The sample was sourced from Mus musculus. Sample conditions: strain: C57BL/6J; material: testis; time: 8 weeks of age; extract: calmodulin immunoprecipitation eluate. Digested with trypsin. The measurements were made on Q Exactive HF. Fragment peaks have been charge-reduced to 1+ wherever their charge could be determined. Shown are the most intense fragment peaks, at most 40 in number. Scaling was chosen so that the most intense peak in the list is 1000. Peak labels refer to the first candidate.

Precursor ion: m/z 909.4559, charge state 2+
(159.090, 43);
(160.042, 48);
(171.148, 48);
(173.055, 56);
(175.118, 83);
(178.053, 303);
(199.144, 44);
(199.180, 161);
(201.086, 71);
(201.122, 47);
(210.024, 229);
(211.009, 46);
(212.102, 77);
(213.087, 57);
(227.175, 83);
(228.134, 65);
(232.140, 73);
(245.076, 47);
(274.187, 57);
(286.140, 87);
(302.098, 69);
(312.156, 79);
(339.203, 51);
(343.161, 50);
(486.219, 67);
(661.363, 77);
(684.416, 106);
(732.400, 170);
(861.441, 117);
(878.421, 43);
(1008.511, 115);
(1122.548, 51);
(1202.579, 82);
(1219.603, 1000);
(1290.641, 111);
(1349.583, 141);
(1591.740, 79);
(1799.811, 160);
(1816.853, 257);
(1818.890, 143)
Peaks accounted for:
175.12,y1 +R
232.14,y2 +G
661.36,y6
732.40,y7 +A
861.44,y8 +E
1008.51,y9 +F
1122.55,y10 +N
1219.60,y11 +P
1290.64,y12 +A
1591.74,y15 +GDE
227.18,b2 +LL
1202.58,y11-17
199.18,a2
173.06,internal GD
201.09,internal EA
212.10,internal PN
245.08,internal DE
286.14,internal LGD
302.10,internal GDE
Match: LLGDEAPNFEANTTIGR
Probability correct: 99%
PTMs: none | Formula: C78H124N22O28 | Precursor mass error: +0.9 ppm | Bonds covered: 10 of 16 | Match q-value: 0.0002 | Protein match: Peroxiredoxin-6 (Prdx6, O08709) | Protein positions: 6-22 | Residues the ladder does not order: G3-E5, N12-I15